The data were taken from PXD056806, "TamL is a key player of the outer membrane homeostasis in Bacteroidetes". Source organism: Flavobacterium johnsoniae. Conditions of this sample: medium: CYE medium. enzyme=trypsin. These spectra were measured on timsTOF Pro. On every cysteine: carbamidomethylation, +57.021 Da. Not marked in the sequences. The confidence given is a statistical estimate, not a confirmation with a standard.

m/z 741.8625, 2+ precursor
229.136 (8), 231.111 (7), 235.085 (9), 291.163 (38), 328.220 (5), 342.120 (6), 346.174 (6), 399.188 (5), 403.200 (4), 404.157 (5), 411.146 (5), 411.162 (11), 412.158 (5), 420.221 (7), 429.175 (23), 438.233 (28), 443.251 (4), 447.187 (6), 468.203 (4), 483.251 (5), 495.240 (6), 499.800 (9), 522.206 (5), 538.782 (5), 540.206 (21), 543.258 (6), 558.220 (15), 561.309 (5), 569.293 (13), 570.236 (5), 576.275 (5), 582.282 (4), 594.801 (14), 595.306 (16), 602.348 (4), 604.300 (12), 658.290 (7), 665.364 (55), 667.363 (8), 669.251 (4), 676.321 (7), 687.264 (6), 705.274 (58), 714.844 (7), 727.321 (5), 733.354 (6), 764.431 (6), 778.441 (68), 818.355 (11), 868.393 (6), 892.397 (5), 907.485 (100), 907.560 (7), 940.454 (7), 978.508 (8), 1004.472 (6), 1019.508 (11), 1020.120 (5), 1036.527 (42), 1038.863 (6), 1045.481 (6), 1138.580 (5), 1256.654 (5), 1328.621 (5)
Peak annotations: [(231.111, "a2"), (291.163, "y3"), (420.221, "y4-H2O"), (429.175, "b4-H2O"), (438.233, "y4"), (447.187, "b4"), (558.220, "b5-H2O"), (569.293, "y10++"), (604.300, "y11-NH3++"), (665.364, "y6"), (687.264, "b6-H2O"), (705.274, "b6"), (733.354, "prec-NH3++"), (778.441, "y7"), (818.355, "b7"), (907.485, "y8"), (1019.508, "y9-NH3"), (1036.527, "y9"), (1045.481, "b9")]
Peptide: (-17.03)-QFSTEEINIFSGK
Match confidence: 0.99
Formula: C67H99N15O23; Calculated monoisotopic mass: 1481.7038 Da; Error: +4.5 ppm; Intensity explained: 63%; Backbone bonds with an ion: 7 of 12; Neutral mass: 1481.710 Da